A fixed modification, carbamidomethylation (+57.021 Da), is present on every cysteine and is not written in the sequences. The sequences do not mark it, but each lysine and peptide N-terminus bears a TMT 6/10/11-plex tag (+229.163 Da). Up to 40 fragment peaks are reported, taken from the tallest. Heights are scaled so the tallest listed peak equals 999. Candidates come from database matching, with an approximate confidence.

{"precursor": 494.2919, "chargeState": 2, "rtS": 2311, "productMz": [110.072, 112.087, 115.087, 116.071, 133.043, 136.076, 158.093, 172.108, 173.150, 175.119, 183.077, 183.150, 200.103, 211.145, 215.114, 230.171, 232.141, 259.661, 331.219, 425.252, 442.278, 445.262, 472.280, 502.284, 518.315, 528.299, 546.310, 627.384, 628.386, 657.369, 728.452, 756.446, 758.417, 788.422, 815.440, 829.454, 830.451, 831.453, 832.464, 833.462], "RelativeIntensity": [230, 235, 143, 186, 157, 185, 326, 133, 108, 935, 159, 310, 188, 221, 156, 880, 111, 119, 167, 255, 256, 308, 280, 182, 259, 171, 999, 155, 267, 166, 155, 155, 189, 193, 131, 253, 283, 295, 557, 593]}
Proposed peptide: TNTPIGR [highly likely]
Mods: only the fixed ones
Formula: C39[13C]4H75N12[15N]O13
Mass error: -2.0 ppm
Bonds covered: 5 of 6
Source protein: DNA-directed RNA polymerase II subunit RPB2 (RPB2, P08518)
Species: Saccharomyces cerevisiae
Residues whose order the peaks leave open: P4-I5
Assignments: y1 175.119, y2 232.141, y4 442.278, y6 657.369, b1 331.219, b2 445.262, b3 546.310, b5 756.446, y1-NH3 158.093, y2-NH3 215.114, y4-NH3 425.252, b3-H2O 528.299, a3 518.315, a5 728.452, immonium R-NH3 112.087, cleaved tag 230.171

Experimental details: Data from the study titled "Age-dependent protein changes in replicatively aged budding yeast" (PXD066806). Species sampled: Saccharomyces cerevisiae. The protein sample was treated with trypsin for digestion. Acquisition instrument: Q Exactive.